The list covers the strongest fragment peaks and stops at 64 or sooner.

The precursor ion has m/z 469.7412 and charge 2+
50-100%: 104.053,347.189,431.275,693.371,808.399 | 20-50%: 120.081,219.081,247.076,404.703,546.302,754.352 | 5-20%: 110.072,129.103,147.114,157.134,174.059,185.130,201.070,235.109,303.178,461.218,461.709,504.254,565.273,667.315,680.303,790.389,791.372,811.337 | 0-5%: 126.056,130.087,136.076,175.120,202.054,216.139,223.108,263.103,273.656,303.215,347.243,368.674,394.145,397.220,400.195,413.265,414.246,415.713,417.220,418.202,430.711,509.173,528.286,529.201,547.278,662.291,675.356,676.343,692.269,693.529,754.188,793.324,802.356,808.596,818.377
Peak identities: 754.352 y7; 157.134 a2; 504.254 y5; 303.178 y2; 667.315 y6; 185.130 b2; 461.218 precursor-NH3++; 417.220 y4; 136.076 imm. Y; 400.195 y4-NH3; 368.674 y7-H2O++; 175.120 y1
Call: ALSYSGGQR (90%)
Monoisotopic mass: 937.4617 Da
Precursor error: +6.5 ppm
Bond coverage: 6 of 8
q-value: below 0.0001
Protein: ABC transporter (DEACI_1023, A0A8S0X3U3)
Residues: 142-150
Taxon: Acididesulfobacillus acetoxydans
Residues whose order the peaks leave open: A1-L2

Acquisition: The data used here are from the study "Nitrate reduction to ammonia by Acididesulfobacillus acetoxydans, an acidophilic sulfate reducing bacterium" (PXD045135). Species of origin: Acididesulfobacillus acetoxydans. Acididesulfobacillus acetoxydans, an acidophilic sulfate reducer, was grown with nitrate or sulfate as electron acceptor to find enzymes of dissimilatory nitrate reduction to ammonium. Comparative proteomics of four biological replicates per condition was performed. The sample: strain: DSM 29876; material: cells; medium: anoxic basal medium with glycerol and yeast extract; time: mid-exponential phase; treatment: nitrate as electron acceptor (20 mM nitrate). Proteins were proteolysed with trypsin. Instrument and fragmentation method: Orbitrap Exploris 480, HCD.